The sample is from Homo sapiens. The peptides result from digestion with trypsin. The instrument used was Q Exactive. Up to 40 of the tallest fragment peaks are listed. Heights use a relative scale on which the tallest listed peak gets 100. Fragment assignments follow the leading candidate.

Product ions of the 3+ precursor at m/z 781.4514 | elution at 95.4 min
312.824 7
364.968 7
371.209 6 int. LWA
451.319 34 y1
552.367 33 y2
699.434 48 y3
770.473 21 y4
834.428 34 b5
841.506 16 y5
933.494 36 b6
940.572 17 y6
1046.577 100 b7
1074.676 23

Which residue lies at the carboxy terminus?
Lysine (K).

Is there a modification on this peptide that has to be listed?
Yes. On the peptide: a TMTpro tag on the N-terminus and a TMTpro tag on K16.

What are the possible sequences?
(tmtpro)-ANTNEVLWAVVAAFTK(tmtpro)
Probability correct: 0.99
Could also be: none

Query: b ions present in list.
b5, b6 and b7.